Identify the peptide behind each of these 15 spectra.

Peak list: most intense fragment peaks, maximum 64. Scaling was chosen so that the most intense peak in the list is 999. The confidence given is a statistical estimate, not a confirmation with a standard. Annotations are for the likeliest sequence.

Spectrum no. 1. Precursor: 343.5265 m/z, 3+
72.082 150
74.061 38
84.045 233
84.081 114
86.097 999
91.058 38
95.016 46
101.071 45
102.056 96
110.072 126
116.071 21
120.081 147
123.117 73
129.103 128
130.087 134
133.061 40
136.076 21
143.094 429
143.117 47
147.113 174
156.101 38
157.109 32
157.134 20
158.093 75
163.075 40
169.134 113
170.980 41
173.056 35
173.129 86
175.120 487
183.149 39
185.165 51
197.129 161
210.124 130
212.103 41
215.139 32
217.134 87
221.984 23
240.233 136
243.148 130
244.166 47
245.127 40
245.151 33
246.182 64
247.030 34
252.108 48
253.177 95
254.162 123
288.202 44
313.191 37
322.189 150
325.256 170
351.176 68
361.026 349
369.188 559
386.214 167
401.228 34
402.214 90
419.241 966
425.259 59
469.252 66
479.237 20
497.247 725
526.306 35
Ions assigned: y1+ at 175.120 | y2+ at 322.189 | y3+ at 419.241 | y3++ at 210.124 | b2+ at 254.162 | b3+ at 369.188 | b4+ at 497.247 | y1-H2O+ at 157.109 | y1-NH3+ at 158.093 | y3-H2O+ at 401.228 | y3-NH3+ at 402.214 | b3-H2O+ at 351.176 | b4-H2O+ at 479.237 | a4+ at 469.252 | internal PF-CO at 217.134 | internal PF at 245.127 | Imm-Q-NH3 at 84.045 | Imm-L/I at 86.097 | Imm-Q at 101.071 | Imm-F at 120.081
Suggested sequence: RPDQIPFR
Probability: 0.99
Cleavages seen: 6 of 7
Neutral mass: 1027.558 Da

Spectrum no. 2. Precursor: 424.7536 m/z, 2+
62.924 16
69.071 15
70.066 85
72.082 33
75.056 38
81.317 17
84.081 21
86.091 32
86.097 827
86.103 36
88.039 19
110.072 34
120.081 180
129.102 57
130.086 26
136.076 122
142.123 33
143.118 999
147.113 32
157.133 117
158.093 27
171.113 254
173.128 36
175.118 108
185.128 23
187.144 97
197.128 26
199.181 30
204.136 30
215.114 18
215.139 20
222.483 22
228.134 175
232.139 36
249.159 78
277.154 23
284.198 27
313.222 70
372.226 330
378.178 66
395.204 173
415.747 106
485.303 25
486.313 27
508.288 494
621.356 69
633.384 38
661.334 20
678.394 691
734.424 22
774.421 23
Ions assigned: y1+ at 175.118 | y2+ at 232.139 | y3+ at 395.204 | y4+ at 508.288 | y6+ at 678.394 | b2+ at 171.113 | b3+ at 228.134 | y1-NH3+ at 158.093 | y2-NH3+ at 215.114 | y3-NH3+ at 378.178 | a2+ at 143.118 | precursor-H2O++ at 415.747 | internal LY-CO at 249.159 | internal LY at 277.154 | internal IGI at 284.198 | Imm-L/I at 86.097 | Imm-Y at 136.076
Suggested sequence: GIGILYGR
Probability: 0.99
Cleavages seen: 6 of 7
Neutral mass: 847.493 Da

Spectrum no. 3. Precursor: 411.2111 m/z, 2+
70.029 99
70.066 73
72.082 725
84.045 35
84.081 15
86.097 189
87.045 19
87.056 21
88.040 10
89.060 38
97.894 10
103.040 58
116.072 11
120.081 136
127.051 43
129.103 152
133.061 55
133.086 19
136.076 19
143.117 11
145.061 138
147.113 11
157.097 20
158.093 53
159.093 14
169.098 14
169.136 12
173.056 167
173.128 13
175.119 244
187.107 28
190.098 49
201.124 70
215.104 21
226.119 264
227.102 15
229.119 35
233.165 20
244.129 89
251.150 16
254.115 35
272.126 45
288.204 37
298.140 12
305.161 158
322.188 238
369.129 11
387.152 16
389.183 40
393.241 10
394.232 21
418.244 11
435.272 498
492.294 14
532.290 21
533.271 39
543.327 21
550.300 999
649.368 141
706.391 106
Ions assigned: y1+ at 175.119 | y2+ at 288.204 | y3+ at 435.272 | y4+ at 550.300 | b2+ at 157.097 | b3+ at 272.126 | b4+ at 387.152 | y1-NH3+ at 158.093 | y3-NH3+ at 418.244 | y4-H2O+ at 532.290 | y4-NH3+ at 533.271 | b3-H2O+ at 254.115 | a2+ at 129.103 | a3+ at 244.129 | internal GD-CO at 145.061 | internal GD at 173.056 | Imm-V at 72.082 | Imm-L/I at 86.097 | Imm-D at 88.040 | Imm-F at 120.081
Suggested sequence: VGDDFIR
Probability: 0.98
Cleavages seen: 5 of 6
Neutral mass: 820.408 Da

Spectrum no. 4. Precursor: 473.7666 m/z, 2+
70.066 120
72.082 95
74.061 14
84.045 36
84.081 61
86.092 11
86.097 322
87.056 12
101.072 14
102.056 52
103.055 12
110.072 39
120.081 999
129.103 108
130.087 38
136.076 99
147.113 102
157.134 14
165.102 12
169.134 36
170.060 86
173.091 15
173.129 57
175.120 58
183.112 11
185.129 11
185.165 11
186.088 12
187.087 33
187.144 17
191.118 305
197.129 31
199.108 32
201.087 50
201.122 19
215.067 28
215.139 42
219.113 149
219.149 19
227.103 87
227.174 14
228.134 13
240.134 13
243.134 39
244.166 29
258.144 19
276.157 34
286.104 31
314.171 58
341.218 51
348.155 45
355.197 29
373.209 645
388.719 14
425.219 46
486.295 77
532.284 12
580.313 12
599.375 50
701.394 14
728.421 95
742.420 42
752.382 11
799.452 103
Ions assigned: y1+ at 147.113 | y2+ at 276.157 | y3+ at 373.209 | y4+ at 486.295 | y5+ at 599.375 | y6+ at 728.421 | y7+ at 799.452 | b2+ at 219.113 | b3+ at 348.155 | y1-H2O+ at 129.103 | y1-NH3+ at 130.087 | y2-H2O+ at 258.144 | y3-H2O+ at 355.197 | a2+ at 191.118 | internal AE-CO at 173.091 | internal PE-CO at 199.108 | internal AE at 201.087 | internal EL-CO at 215.139 | internal PE at 227.103 | internal LL at 227.174 | internal EL at 243.134 | internal AEL at 314.171 | Imm-P at 70.066 | Imm-E-H2O at 84.045 | Imm-K-NH3 at 84.081 | Imm-L/I at 86.097 | Imm-E at 102.056 | Imm-F at 120.081
Suggested sequence: FAELLPEK
Probability: 0.99
Cleavages seen: 7 of 7
Neutral mass: 945.519 Da

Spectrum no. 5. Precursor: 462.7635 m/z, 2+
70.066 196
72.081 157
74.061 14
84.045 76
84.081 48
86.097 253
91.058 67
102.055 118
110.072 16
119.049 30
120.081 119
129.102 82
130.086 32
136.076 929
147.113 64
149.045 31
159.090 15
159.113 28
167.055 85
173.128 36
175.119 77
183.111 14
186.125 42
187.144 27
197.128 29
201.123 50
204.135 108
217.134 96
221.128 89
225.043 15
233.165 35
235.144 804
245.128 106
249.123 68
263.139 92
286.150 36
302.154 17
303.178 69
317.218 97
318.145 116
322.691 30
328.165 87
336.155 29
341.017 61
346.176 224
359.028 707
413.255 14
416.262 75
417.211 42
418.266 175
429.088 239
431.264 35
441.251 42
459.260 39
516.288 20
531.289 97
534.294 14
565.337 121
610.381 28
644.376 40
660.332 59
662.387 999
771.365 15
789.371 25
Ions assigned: y1+ at 147.113 | y2+ at 204.135 | y3+ at 317.218 | y4+ at 418.266 | y5+ at 565.337 | y6+ at 662.387 | b2+ at 263.139 | y1-H2O+ at 129.102 | y1-NH3+ at 130.086 | y2-H2O+ at 186.125 | y4-NH3++ at 201.123 | y6-H2O+ at 644.376 | y6-H2O++ at 322.691 | b2-H2O+ at 245.128 | a2+ at 235.144 | internal VP at 197.128 | internal FT-CO at 221.128 | internal FT at 249.123 | internal PFT-H2O at 328.165 | internal PFT at 346.176 | internal PFTI at 459.260 | Imm-P at 70.066 | Imm-V at 72.081 | Imm-T at 74.061 | Imm-K-NH3 at 84.081 | Imm-L/I at 86.097 | Imm-F at 120.081 | Imm-Y at 136.076
Suggested sequence: YVPFTIGK
Probability: 0.99
Cleavages seen: 6 of 7
Neutral mass: 923.512 Da

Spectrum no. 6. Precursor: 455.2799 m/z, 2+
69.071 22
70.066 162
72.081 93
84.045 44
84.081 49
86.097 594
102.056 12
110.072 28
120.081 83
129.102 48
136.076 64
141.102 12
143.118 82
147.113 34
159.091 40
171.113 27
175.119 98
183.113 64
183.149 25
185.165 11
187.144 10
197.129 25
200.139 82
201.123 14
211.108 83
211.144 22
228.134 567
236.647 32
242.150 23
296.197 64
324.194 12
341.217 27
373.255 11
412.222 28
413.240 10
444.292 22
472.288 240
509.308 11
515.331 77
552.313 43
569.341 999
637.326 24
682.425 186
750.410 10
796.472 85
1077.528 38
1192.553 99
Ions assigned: y1+ at 175.119 | y4+ at 472.288 | y4++ at 236.647 | y5+ at 569.341 | y6+ at 682.425 | y7+ at 796.472 | b2+ at 228.134 | b3+ at 341.217 | y5-NH3+ at 552.313 | b2-NH3+ at 211.108 | b3-NH3+ at 324.194 | a2+ at 200.139 | internal VT-H2O at 183.113 | internal LP-CO at 183.149 | internal PV at 197.129 | internal VT at 201.123 | internal LP at 211.144 | Imm-P at 70.066 | Imm-V at 72.081 | Imm-L/I at 86.097
Suggested sequence: INLPPVTR
Probability: 0.99
Cleavages seen: 5 of 7
Neutral mass: 908.545 Da

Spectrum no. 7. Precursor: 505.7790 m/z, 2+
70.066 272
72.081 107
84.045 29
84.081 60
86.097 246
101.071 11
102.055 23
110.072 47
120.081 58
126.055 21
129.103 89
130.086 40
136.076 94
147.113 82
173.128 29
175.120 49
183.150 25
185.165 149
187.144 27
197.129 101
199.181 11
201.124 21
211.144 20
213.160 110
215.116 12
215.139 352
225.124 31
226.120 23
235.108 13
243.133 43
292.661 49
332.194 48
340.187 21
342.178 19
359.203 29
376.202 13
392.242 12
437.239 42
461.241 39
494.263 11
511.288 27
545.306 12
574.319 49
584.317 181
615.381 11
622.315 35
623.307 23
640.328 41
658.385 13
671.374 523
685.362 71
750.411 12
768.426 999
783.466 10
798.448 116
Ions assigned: y1+ at 147.113 | y3+ at 332.194 | y4+ at 461.241 | y5+ at 574.319 | y6+ at 671.374 | y7+ at 768.426 | b2+ at 243.133 | b3+ at 340.187 | b4+ at 437.239 | y1-H2O+ at 129.103 | y1-NH3+ at 130.086 | y7-H2O+ at 750.411 | y7-NH3++ at 376.202 | b2-H2O+ at 225.124 | a1+ at 102.055 | a2+ at 215.139 | internal LP-CO at 183.150 | internal LP at 211.144 | internal PPLEG at 494.263 | Imm-P at 70.066 | Imm-E-H2O at 84.045 | Imm-K-NH3 at 84.081 | Imm-L/I at 86.097 | Imm-Q at 101.071
Suggested sequence: ELPPLEGQK
Probability: 0.99
Cleavages seen: 6 of 8
Neutral mass: 1009.543 Da

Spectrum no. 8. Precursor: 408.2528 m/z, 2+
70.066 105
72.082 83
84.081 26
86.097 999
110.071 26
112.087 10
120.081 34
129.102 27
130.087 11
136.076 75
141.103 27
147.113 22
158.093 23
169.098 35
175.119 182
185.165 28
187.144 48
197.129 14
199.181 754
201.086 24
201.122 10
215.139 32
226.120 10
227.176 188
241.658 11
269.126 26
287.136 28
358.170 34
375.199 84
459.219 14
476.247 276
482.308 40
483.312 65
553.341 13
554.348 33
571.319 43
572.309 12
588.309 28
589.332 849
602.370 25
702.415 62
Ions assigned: y1+ at 175.119 | y3+ at 375.199 | y4+ at 476.247 | y5+ at 589.332 | y6+ at 702.415 | b2+ at 227.176 | y1-NH3+ at 158.093 | y2-NH3+ at 287.136 | y3-NH3+ at 358.170 | y4-NH3+ at 459.219 | y5-H2O+ at 571.319 | y5-NH3+ at 572.309 | a2+ at 199.181 | internal LT-CO at 187.144 | internal LT-H2O at 197.129 | internal AE at 201.086 | internal LT at 215.139 | Imm-L/I at 86.097 | Imm-R-NH3 at 112.087
Suggested sequence: LILTAER
Probability: 0.99
Cleavages seen: 5 of 6
Neutral mass: 814.491 Da

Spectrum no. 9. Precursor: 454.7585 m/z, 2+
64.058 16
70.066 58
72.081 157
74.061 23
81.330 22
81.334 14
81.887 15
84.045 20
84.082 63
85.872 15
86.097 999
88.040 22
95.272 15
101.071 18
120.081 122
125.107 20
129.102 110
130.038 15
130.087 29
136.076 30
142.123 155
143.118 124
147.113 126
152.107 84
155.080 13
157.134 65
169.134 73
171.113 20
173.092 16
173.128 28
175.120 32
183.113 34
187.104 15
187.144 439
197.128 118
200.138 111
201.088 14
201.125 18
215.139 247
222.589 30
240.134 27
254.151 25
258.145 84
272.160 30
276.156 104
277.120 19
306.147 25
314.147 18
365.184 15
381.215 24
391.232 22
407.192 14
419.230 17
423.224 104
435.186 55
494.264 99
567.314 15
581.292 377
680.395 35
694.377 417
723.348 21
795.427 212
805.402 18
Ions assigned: y1+ at 147.113 | y2+ at 276.156 | y3+ at 423.224 | y4+ at 494.264 | y5+ at 581.292 | y6+ at 694.377 | y7+ at 795.427 | b2+ at 215.139 | y1-H2O+ at 129.102 | y1-NH3+ at 130.087 | y2-H2O+ at 258.145 | b2-H2O+ at 197.128 | a2+ at 187.144 | internal IS-CO at 173.128 | internal IS-H2O at 183.113 | internal IS at 201.125 | internal ISA-H2O at 254.151 | internal ISA at 272.160 | internal FE at 277.120 | internal SAF at 306.147 | internal ISAF at 419.230 | internal SAFE at 435.186 | Imm-T at 74.061 | Imm-E-H2O at 84.045 | Imm-K-NH3 at 84.082 | Imm-L/I at 86.097 | Imm-F at 120.081
Suggested sequence: LTISAFEK
Probability: 0.99
Cleavages seen: 7 of 7
Neutral mass: 907.502 Da

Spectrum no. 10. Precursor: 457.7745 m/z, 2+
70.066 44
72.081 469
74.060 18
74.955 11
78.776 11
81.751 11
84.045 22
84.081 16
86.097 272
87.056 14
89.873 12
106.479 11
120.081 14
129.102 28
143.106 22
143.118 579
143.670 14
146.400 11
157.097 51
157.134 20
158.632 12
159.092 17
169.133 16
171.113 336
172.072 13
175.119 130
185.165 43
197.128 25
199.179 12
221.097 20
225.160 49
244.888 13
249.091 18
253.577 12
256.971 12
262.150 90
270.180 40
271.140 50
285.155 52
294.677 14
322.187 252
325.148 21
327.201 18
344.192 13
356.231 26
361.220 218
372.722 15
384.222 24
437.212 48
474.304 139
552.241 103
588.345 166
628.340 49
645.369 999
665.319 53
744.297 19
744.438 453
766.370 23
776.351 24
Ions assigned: y1+ at 175.119 | y2+ at 262.150 | y3+ at 361.220 | y4+ at 474.304 | y5+ at 588.345 | y5++ at 294.677 | y6+ at 645.369 | y7+ at 744.438 | y7++ at 372.722 | b2+ at 171.113 | b3+ at 270.180 | b4+ at 327.201 | y3-NH3+ at 344.192 | y6-NH3+ at 628.340 | a2+ at 143.118 | internal VG-CO at 129.102 | internal VG at 157.097 | internal GN at 172.072 | internal VGN at 271.140 | internal GNI at 285.155 | internal LVGN at 384.222 | Imm-V at 72.081 | Imm-L/I at 86.097 | Imm-N at 87.056
Suggested sequence: GLVGNIVSR
Probability: 0.99
Cleavages seen: 7 of 8
Neutral mass: 913.534 Da

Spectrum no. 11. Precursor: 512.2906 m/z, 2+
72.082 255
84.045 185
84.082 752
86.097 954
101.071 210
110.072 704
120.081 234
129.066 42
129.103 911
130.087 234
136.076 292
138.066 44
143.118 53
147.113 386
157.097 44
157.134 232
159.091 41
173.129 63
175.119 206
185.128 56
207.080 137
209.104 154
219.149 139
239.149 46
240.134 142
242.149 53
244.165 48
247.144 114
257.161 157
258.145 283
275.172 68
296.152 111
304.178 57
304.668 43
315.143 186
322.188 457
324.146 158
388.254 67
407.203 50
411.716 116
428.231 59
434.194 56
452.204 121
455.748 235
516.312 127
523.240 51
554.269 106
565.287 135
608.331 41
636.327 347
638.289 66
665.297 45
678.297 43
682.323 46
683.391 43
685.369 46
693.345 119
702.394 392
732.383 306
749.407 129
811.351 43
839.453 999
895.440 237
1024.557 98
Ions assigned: y1+ at 147.113 | y2+ at 275.172 | y3+ at 388.254 | y4+ at 516.312 | y5+ at 702.394 | y6+ at 839.453 | y7++ at 455.748 | b2+ at 185.128 | b3+ at 322.188 | b5+ at 636.327 | b6+ at 749.407 | y1-H2O+ at 129.103 | y1-NH3+ at 130.087 | y2-H2O+ at 257.161 | y2-NH3+ at 258.145 | y5-NH3+ at 685.369 | y6-NH3++ at 411.716 | b3-H2O+ at 304.178 | b6-NH3+ at 732.383 | a2+ at 157.134 | a5+ at 608.331 | internal AH at 209.104 | internal QI at 242.149 | internal HW-CO at 296.152 | internal WQ at 315.143 | internal HW at 324.146 | internal WQI at 428.231 | internal HWQ at 452.204 | internal AHWQ at 523.240 | internal HWQI at 565.287 | Imm-Q-NH3 at 84.045 | Imm-K-NH3 at 84.082 | Imm-L/I at 86.097 | Imm-Q at 101.071 | Imm-H at 110.072 | Imm-W at 159.091
Suggested sequence: LAHWQIQK
Probability: 0.99
Cleavages seen: 7 of 7
Neutral mass: 1022.567 Da

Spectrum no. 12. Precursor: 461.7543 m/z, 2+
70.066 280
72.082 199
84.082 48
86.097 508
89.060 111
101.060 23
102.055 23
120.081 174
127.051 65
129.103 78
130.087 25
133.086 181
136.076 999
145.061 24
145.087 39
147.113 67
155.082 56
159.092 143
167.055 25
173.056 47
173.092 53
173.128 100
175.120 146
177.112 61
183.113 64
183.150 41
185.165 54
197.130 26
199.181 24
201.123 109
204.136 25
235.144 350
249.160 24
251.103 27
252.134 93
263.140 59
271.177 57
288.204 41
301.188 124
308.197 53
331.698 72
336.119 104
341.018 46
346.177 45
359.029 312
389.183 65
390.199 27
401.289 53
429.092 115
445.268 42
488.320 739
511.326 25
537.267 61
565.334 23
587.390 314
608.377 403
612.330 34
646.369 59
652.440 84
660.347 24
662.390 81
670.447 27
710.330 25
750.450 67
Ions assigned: y1+ at 175.120 | y2+ at 288.204 | y3+ at 401.289 | y4+ at 488.320 | y5+ at 587.390 | y6+ at 750.450 | b2+ at 173.056 | b3+ at 336.119 | y2-NH3+ at 271.177 | a2+ at 145.061 | internal SL-CO at 173.128 | internal SL-H2O at 183.113 | internal SL at 201.123 | internal YV-CO at 235.144 | internal YV at 263.140 | Imm-V at 72.082 | Imm-L/I at 86.097 | Imm-Y at 136.076
Suggested sequence: GDYVSLLR
Probability: 0.99
Cleavages seen: 6 of 7
Neutral mass: 921.494 Da

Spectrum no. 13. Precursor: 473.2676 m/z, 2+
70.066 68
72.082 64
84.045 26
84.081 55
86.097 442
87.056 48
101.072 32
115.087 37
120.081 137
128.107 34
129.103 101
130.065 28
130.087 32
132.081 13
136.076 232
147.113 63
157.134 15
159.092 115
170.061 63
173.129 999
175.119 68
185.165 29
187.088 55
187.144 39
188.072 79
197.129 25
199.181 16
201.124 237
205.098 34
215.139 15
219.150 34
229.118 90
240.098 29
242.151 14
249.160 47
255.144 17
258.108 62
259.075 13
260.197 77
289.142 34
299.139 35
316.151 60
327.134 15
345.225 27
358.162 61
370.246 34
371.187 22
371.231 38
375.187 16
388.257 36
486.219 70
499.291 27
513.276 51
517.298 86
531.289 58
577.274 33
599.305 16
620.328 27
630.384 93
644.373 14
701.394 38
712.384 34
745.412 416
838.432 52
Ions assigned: y1+ at 147.113 | y2+ at 260.197 | y3+ at 388.257 | y4+ at 517.298 | y5+ at 630.384 | y6+ at 745.412 | b2+ at 201.124 | b3+ at 316.151 | y1-H2O+ at 129.103 | y1-NH3+ at 130.087 | y3-H2O+ at 370.246 | y3-NH3+ at 371.231 | y4-H2O+ at 499.291 | a2+ at 173.129 | internal LD at 229.118 | internal EQ-H2O at 240.098 | internal QL at 242.151 | internal EQ at 258.108 | internal DLE at 358.162 | internal DLEQ at 486.219 | Imm-E-H2O at 84.045 | Imm-K-NH3 at 84.081 | Imm-L/I at 86.097 | Imm-Q at 101.072
Suggested sequence: SLDLEQLK
Probability: 0.99
Cleavages seen: 6 of 7
Neutral mass: 944.521 Da

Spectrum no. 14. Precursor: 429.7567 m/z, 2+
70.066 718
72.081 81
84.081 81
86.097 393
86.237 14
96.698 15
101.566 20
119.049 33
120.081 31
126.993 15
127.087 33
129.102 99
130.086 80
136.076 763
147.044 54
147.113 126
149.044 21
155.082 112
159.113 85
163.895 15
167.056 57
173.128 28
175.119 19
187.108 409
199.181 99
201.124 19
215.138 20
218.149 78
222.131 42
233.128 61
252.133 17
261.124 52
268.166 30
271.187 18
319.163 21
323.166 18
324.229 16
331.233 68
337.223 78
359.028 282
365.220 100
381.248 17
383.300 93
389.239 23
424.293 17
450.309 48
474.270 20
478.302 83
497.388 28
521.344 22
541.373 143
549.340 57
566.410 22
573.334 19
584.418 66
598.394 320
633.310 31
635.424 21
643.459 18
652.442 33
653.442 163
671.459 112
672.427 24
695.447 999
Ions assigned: y1+ at 147.113 | y2+ at 218.149 | y3+ at 331.233 | y5+ at 541.373 | y5++ at 271.187 | y6+ at 598.394 | y7+ at 695.447 | b2+ at 261.124 | y1-H2O+ at 129.102 | y1-NH3+ at 130.086 | y2-NH3+ at 201.124 | a2+ at 233.128 | internal PG-CO at 127.087 | internal PG at 155.082 | internal PGP at 252.133 | internal GPL at 268.166 | internal PLL at 324.229 | internal PGPL at 365.220 | internal GPLL at 381.248 | internal PGPLL at 478.302 | internal PGPLLA at 549.340 | Imm-P at 70.066 | Imm-K-NH3 at 84.081 | Imm-L/I at 86.097 | Imm-Y at 136.076
Suggested sequence: YPGPLLAK
Probability: 0.99
Cleavages seen: 6 of 7
Neutral mass: 857.499 Da

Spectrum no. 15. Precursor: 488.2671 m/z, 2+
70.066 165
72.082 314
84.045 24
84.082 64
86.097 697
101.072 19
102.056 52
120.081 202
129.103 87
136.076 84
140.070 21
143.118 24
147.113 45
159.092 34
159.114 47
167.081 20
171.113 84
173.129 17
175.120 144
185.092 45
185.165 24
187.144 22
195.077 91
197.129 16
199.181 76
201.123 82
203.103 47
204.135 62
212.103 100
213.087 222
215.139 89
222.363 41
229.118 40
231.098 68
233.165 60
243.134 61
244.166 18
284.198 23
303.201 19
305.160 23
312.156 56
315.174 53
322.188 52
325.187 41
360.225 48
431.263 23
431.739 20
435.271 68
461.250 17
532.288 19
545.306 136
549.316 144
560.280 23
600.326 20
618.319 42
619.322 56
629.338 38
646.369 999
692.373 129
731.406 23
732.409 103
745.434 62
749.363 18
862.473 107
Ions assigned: y1+ at 175.120 | y2+ at 322.188 | y3+ at 435.271 | y4+ at 549.316 | y5+ at 646.369 | y6+ at 745.434 | b2+ at 231.098 | y2-NH3+ at 305.160 | y4-NH3+ at 532.288 | y5-NH3+ at 629.338 | y5-NH3++ at 315.174 | b2-H2O+ at 213.087 | b3-H2O+ at 312.156 | a1+ at 102.056 | a2+ at 203.103 | internal TV-CO at 173.129 | internal VP at 197.129 | internal TV at 201.123 | internal PN at 212.103 | internal PNI at 325.187 | Imm-P at 70.066 | Imm-V at 72.082 | Imm-E-H2O at 84.045 | Imm-L/I at 86.097 | Imm-F at 120.081
Suggested sequence: ETVPNIFR
Probability: 0.99
Cleavages seen: 6 of 7
Neutral mass: 974.520 Da

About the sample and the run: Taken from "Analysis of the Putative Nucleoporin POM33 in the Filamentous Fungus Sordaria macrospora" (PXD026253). The origin of the sample is Sordaria macrospora. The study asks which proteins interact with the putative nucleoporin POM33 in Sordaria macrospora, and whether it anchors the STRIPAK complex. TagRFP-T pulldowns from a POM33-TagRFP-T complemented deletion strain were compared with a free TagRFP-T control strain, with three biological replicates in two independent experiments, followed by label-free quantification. Enzyme: trypsin. Mass spectrometer used: Q Exactive HF. These are deconvoluted peaks, so an ion of higher charge, the precursor included, can appear at its 1+ m/z.